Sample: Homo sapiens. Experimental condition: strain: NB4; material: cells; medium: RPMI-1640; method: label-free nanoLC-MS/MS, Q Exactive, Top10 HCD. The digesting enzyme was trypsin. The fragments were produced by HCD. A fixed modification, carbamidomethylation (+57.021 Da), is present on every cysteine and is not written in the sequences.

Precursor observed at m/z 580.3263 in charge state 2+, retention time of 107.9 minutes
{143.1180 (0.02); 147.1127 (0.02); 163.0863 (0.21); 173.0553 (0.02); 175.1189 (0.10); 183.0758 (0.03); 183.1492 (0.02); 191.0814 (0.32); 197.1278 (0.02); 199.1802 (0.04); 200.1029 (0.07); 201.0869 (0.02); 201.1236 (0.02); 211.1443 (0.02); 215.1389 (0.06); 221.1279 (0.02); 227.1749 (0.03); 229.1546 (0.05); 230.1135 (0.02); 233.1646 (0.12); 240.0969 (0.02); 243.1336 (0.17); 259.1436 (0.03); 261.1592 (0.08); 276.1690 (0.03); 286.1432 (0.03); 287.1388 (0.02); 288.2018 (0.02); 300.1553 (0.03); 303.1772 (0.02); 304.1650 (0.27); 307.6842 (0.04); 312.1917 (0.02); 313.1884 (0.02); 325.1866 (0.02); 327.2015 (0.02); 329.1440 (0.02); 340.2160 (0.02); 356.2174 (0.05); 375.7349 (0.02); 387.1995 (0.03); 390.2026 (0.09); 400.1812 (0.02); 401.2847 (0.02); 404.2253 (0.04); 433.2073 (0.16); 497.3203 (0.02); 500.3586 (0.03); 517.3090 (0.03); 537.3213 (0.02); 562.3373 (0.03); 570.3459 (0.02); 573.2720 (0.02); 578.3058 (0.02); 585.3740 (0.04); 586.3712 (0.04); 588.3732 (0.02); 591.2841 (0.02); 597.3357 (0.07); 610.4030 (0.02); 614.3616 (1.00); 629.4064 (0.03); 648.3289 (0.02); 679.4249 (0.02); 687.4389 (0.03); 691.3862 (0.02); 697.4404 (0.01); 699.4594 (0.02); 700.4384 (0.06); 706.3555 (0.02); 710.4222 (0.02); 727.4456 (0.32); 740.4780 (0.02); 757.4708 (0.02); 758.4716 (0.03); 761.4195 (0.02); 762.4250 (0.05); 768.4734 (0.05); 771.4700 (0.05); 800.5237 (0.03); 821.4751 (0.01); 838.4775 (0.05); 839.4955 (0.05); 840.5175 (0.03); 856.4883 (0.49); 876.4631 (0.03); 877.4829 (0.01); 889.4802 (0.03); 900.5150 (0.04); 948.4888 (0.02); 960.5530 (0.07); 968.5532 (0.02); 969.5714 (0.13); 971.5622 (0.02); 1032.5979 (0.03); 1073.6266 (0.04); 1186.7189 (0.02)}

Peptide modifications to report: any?
Yes (carbamylation on the N-terminus).

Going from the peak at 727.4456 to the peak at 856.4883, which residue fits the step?
A residue mass of 129.0426, that of glutamate (E), matches the observed gap of 129.0427.

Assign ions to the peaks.
175.12 y1 +R
303.18 y2 +Q
404.23 y3 +T
517.31 y4 +L
614.36 y5 +P
307.68 y5²⁺
727.45 y6 +L
856.49 y7 +E
969.57 y8 +I
191.08 b1 +(+43.01)-F
304.17 b2 +I
433.21 b3 +E
387.20 y3-NH3
597.34 y5-NH3
710.42 y6-NH3
838.48 y7-H2O
163.09 a1
276.17 a2
183.15 internal LP-CO
197.13 internal LT-H2O
211.14 internal LP
215.14 internal LT
230.11 internal TQ
243.13 internal IE
312.19 internal PLT
356.22 internal IEL

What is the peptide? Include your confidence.
(+43.01)-FIELPLTQR - very strong
Likely co-fragmented peptide: AQIIELLCIVEALKK, charge 3, m/z 581.02; its peaks: y1 147.11, b2 200.10, b3 313.19, y5 588.37, y6 687.44, y7 800.52, y8 960.55, y10 1186.72